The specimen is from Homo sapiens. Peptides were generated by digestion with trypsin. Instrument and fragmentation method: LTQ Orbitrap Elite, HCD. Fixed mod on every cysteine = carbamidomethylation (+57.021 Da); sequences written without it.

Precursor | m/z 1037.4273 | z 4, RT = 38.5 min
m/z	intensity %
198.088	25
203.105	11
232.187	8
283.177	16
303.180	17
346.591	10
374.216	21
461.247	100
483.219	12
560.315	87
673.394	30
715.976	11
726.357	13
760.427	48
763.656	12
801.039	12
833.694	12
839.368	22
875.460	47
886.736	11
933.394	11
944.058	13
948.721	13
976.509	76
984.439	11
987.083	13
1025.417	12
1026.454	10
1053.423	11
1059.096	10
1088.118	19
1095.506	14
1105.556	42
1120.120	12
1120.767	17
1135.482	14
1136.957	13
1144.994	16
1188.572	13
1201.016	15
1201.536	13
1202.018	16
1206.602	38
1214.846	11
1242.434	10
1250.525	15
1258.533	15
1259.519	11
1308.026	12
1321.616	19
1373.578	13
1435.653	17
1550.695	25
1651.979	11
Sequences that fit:
#1 T[+79.9663]GGIGDSRPPS[+79.9663]FHPHAGGGS[+79.9663]QENLDNDTETDSLVSAQR (0.55)
#2 T[+79.9663]GGIGDS[+79.9663]RPPS[+79.9663]FHPHAGGGSQENLDNDTETDSLVSAQR (0.15)
#3 T[+79.9663]GGIGDS[+79.9663]RPPSFHPHAGGGS[+79.9663]QENLDNDTETDSLVSAQR (0.10)
#4 TGGIGDS[+79.9663]RPPS[+79.9663]FHPHAGGGS[+79.9663]QENLDNDTETDSLVSAQR (0.05)
The peaks do not settle the modification site.
Protein match: Segment polarity protein dishevelled homolog DVL-3 (DVL3, Q92997) | Residues: 106-143
Marked peaks (top candidate): 198.088 b3-98, 303.180 y2, 374.216 y3, 461.247 y4, 483.219 b6-98, 560.315 y5, 673.394 y6, 726.357 b8-98, 760.427 y7, 875.460 y8, 976.509 y9, 1105.556 y10, 1188.572 y11-18, 1206.602 y11, 1321.616 y12, 1435.653 y13, 1550.695 y14